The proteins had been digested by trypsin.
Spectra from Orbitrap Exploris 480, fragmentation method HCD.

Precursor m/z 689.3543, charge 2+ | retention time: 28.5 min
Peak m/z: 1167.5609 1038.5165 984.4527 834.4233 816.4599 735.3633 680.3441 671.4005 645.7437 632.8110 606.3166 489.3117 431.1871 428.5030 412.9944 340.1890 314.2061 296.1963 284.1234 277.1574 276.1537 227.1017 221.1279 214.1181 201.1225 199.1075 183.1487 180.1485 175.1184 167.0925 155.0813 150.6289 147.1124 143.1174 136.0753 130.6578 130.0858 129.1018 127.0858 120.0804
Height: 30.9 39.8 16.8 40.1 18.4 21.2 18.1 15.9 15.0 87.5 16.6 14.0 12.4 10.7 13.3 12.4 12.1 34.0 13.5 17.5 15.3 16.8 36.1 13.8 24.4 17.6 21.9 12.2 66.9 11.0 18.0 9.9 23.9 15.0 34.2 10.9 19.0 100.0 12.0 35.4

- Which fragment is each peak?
    175.1184 y1 +R
  606.3166 y5
  735.3633 y6 +E
  834.4233 y7 +V
  1038.5165 y9 +GF
  1167.5609 y10 +E
  632.8110 y11++ +P
  340.1890 b3 +LPE
  183.1487 a2
  680.3441 precursor-H2O++
  199.1075 internal PE-CO
  227.1017 internal PE
  284.1234 internal PEG
  120.0804 Imm-F

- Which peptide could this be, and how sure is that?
  LPEGFVESTKDR
Certainty: high

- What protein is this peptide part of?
  UDP-glycosyltransferase 74B1 (UGT74B1, O48676), residues 319 to 330 (shared; other genes: 1).

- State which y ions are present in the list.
  y1, y5, y6, y7, y9, y10 and y11.

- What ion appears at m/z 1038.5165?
  The peak at m/z 1038.5165 is assigned to y9, which represents the last 9 residues (GFVESTKDR), charge 1+.

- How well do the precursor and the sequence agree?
  Calculation gives m/z 689.3541, hence an error of +0.3 ppm.